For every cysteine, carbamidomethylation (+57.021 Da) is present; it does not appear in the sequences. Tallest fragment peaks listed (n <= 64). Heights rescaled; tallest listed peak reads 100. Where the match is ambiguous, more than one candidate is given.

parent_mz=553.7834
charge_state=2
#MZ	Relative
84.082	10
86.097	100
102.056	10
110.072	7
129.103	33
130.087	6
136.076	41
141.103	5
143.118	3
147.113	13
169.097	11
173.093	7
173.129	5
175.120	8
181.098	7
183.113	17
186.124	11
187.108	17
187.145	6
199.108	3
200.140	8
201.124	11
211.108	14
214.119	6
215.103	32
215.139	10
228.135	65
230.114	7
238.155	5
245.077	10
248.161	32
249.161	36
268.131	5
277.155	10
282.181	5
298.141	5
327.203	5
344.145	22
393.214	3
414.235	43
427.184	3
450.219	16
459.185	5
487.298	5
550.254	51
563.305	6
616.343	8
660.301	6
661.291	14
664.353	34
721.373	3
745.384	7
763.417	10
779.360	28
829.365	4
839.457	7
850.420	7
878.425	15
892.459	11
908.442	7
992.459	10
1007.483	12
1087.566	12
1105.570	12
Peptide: VDEVTISDTK [high, 99%]
Calculated mass: 1105.5503 Da
Precursor error: +1.8 ppm
Matched intensity: 39%
Cleavages seen: 8 of 9
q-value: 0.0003
Measured neutral mass: 1105.552 Da
Fragment ions: 147.113 [y1]; 248.161 [y2]; 450.219 [y4]; 563.305 [y5]; 664.353 [y6]; 763.417 [y7]; 892.459 [y8]; 1007.483 [y9]; 215.103 [b2]; 344.145 [b3]; 129.103 [y1-H2O]; 130.087 [y1-NH3]; 187.108 [a2]; 84.082 [immonium K-NH3]; 86.097 [immonium L/I]; 102.056 [immonium E]

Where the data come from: The biological source of the sample is Sordaria macrospora. Conditions of this sample: material: mycelium; medium: Sordaria Westergaard's medium with 50 nM biotin and 40 mg/L arginine; time: 4 days growth; treatment: biotin boost 10 µM, 30 min; extract: biotin affinity purification (Strep-Tactin). Proteins were proteolysed with trypsin. The data come from Q Exactive HF. Note that fragments of known charge are reported as if singly charged.